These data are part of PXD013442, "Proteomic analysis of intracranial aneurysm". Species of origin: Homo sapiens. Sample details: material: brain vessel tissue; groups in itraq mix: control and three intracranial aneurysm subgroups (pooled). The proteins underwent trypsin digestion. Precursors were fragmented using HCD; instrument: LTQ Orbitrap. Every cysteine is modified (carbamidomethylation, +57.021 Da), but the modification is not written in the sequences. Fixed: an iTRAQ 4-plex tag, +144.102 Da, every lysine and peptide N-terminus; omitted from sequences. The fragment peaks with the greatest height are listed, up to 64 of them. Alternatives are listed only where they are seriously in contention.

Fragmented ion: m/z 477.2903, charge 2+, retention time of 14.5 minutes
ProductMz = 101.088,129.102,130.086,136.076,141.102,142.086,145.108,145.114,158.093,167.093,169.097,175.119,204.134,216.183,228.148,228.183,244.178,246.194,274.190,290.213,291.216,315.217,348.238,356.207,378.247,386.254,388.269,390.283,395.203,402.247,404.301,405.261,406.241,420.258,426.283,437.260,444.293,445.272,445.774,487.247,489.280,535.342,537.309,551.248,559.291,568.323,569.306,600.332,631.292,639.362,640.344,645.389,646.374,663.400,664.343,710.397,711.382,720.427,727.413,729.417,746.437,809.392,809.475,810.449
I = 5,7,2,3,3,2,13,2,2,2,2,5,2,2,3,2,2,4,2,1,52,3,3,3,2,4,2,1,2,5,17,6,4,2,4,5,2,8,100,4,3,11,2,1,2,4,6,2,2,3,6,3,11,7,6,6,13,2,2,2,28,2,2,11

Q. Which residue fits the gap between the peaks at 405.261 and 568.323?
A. Observed difference: 163.062. Matching residue: tyrosine (Y). Residue mass: 163.063.

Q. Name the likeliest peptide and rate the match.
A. VAAYGGK, 90%

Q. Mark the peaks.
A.
imm. Y 136.076
intact tag 145.108
a_1 216.183
b_1 244.178
y_1-NH3 274.190
y_1 291.216
b_2 315.217
y_2 348.238
b_3 386.254
y_3 405.261
y_4 568.323
y_5 639.362
y_6 710.397

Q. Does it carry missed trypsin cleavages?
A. No.

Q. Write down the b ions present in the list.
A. b1, b2 and b3.